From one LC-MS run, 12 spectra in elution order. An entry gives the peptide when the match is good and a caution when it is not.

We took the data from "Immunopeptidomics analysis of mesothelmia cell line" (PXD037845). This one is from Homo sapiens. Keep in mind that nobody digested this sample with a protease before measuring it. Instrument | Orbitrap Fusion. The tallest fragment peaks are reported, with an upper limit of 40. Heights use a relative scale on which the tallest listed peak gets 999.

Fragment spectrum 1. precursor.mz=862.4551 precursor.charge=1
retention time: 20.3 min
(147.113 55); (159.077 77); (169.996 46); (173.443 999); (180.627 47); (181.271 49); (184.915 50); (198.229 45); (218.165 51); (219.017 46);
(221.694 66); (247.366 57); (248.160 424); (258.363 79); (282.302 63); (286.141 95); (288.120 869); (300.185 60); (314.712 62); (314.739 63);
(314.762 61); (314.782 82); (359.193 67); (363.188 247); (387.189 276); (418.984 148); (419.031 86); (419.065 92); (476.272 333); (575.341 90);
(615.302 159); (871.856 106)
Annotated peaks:
- 147.113: y1
- 248.160: y2
- 363.188: y3
- 476.272: y4
- 575.341: y5
- 159.077: b2
- 288.120: b3
- 387.189: b4
- 615.302: b6
- 359.193: a4
- 286.141: internal GEV
Candidates:
1) TGEVLDTK [0.98]
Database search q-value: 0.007 | From protein: Protein FAM3C (FAM3C, Q92520)

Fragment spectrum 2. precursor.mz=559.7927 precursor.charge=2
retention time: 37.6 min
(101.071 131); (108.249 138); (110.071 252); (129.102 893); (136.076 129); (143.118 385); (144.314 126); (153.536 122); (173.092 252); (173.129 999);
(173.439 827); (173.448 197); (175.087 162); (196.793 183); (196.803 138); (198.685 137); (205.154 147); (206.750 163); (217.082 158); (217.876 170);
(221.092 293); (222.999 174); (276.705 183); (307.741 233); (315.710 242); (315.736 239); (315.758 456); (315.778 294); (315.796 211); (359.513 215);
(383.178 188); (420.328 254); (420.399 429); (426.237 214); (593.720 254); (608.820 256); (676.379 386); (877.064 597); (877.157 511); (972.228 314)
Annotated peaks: no ion series assigned
Candidates: no confident match

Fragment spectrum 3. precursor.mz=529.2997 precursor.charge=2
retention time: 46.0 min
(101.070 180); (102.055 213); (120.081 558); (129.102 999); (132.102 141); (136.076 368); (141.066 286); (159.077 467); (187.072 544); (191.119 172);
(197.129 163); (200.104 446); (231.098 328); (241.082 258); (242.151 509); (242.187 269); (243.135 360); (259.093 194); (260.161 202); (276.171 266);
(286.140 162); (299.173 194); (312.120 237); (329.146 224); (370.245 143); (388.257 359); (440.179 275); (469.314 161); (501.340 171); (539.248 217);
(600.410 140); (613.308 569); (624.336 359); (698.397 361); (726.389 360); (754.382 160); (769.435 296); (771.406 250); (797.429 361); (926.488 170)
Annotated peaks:
- 132.102: y1
- 260.161: y2
- 388.257: y3
- 501.340: y4
- 259.093: b2
- 926.488: b8
- 242.151: y2-H2O
- 243.135: y2-NH3
- 370.245: y3-H2O
- 241.082: b2-H2O
- 539.248: b5-H2O
- 102.055: a1
- 231.098: a2
- 299.173: internal IGQ
- 101.070: immonium Q
Candidates:
1) EEIGQLKQL [0.98]
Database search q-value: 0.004 | From protein: Leucine-rich repeat and calponin homology domain-containing protein 1 (LRCH1, Q9Y2L9)

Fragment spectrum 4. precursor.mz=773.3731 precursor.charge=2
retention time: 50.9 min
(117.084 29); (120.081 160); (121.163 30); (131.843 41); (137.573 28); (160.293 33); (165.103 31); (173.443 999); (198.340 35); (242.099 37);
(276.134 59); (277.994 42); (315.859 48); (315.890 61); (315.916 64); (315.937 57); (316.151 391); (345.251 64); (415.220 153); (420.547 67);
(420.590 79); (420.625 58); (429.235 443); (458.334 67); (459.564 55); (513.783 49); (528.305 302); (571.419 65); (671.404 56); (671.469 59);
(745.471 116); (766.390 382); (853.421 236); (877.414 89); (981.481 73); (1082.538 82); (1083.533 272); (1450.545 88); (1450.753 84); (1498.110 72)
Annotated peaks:
- 766.390: y6
- 853.421: y7
- 981.481: y8
- 1082.538: y9
- 877.414: b8
- 120.081: immonium F
Candidates:
1) STFQTQSPPSFYR [0.75]

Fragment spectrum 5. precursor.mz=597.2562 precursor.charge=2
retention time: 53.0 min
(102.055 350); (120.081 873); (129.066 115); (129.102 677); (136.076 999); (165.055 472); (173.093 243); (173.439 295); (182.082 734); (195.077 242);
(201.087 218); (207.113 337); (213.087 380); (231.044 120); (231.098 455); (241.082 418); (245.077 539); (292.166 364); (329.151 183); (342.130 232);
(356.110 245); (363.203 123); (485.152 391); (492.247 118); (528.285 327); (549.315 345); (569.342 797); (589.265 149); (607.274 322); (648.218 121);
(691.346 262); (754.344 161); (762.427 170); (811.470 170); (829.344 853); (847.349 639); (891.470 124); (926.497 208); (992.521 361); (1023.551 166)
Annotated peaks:
- 182.082: y1
- 329.151: y2
- 528.285: y4
- 691.346: y5
- 241.082: b2-H2O
- 356.110: b3-H2O
- 485.152: b4-H2O
- 648.218: b5-H2O
- 847.349: b7-H2O
- 102.055: a1
- 231.098: a2
- 245.077: internal ED
- 292.166: internal YK
- 363.203: internal YKA
- 492.247: internal EYKA
- 120.081: immonium F
- 136.076: immonium Y
Candidates:
1) EEDEYKAFY [0.99]
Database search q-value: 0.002 | From protein: Endoplasmin (HSP90B1, P14625)

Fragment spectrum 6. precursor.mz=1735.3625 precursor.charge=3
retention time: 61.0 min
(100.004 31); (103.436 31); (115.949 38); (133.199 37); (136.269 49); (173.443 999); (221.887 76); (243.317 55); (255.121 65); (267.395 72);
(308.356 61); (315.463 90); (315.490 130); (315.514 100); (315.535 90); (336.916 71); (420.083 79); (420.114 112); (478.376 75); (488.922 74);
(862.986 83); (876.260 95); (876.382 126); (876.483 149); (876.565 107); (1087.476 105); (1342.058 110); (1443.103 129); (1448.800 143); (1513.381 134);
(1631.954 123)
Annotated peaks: no ion series assigned
Candidates: unknown

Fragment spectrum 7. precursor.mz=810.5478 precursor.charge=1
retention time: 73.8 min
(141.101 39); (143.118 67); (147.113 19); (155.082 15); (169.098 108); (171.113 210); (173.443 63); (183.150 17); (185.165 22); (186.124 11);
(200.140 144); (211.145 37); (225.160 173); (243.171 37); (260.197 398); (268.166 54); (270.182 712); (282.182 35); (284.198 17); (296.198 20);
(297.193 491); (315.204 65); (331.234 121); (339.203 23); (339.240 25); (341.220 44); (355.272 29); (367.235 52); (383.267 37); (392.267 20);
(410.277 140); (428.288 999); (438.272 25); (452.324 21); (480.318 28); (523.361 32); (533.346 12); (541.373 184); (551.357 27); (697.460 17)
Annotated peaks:
- 260.197: y2
- 331.234: y3
- 428.288: y4
- 541.373: y5
- 171.113: b2
- 270.182: b3
- 383.267: b4
- 480.318: b5
- 551.357: b6
- 410.277: y4-H2O
- 533.346: b6-H2O
- 143.118: a2
- 355.272: a4
- 452.324: a5
- 523.361: a6
- 141.101: internal PA-CO
- 169.098: internal PA
- 183.150: internal LP-CO
- 200.140: internal AK
- 211.145: internal LP
- 282.182: internal LPA
- 297.193: internal PAK
Candidates:
1) GLVLPAKL [0.60]
2) LGVLPALK [0.30]
Different peptides fit this precursor.

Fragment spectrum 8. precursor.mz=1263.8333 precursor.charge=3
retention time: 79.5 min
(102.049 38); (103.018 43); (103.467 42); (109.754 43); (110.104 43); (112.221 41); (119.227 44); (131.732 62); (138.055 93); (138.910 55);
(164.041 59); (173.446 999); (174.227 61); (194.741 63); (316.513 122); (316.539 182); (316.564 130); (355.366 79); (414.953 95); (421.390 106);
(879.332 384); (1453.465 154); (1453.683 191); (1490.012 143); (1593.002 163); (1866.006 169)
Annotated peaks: no ion series assigned
Candidates: no confident match

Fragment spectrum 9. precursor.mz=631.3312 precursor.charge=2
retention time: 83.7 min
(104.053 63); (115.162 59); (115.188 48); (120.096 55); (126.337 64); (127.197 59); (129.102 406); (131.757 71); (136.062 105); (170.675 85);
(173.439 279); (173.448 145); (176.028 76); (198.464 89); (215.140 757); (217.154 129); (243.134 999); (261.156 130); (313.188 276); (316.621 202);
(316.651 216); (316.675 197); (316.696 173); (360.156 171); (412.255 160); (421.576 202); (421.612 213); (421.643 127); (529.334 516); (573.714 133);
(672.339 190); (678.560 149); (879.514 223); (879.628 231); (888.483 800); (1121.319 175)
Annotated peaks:
- 217.154: y2
- 529.334: y5
- 888.483: y8
- 243.134: b2
- 215.140: a2
- 313.188: internal PSK
- 360.156: internal PFD
- 412.255: internal PSKV
- 672.339: internal PFDPSK
- 104.053: immonium M
Candidates:
1) IEMPFDPSKVV [0.90]
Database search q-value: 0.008 | From protein: Filamin-B (FLNB, O75369)

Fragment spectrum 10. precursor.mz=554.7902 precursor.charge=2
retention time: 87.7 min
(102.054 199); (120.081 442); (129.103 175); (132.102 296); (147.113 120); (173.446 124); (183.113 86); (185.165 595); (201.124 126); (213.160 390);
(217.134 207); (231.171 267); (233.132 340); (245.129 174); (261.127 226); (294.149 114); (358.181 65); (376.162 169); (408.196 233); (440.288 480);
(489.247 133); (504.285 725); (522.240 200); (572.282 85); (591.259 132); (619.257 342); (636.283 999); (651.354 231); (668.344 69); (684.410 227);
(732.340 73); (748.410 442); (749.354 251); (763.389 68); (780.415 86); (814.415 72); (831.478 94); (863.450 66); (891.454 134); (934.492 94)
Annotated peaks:
- 132.102: y1
- 231.171: y2
- 261.127: b2
- 408.196: b3
- 522.240: b4
- 636.283: b5
- 213.160: y2-H2O
- 572.282: b5-CH4SO
- 619.257: b5-NH3
- 732.340: b6-NH3
- 814.415: b7-CH4SO
- 233.132: a2
- 376.162: internal FNN
- 489.247: internal IFNN
- 102.054: immonium E
- 120.081: immonium F
Candidates:
1) M[Oxidation]IFNNIEVL [0.99]
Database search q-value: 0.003 | From protein: PH domain leucine-rich repeat-containing protein phosphatase 1 (PHLPP1, O60346)

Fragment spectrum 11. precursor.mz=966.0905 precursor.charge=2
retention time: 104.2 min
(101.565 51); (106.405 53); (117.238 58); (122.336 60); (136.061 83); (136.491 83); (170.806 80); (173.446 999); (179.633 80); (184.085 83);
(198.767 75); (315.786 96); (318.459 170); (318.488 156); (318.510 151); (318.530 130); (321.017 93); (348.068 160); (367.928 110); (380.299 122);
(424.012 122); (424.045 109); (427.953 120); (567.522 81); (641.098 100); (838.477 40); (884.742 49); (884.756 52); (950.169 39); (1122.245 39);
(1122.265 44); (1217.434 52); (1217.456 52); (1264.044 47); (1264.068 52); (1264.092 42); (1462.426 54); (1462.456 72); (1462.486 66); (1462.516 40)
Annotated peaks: no ion series assigned
Candidates: unassigned

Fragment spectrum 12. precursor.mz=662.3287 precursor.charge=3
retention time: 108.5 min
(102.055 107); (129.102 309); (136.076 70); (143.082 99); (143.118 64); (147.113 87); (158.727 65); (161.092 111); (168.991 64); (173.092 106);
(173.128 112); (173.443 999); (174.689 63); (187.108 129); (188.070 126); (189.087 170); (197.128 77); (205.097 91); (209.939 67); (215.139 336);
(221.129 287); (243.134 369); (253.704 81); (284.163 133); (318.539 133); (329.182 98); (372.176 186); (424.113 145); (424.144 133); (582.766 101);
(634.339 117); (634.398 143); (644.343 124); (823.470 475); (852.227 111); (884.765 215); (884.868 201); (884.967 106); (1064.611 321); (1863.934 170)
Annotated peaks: no ion series assigned
Candidates: unassigned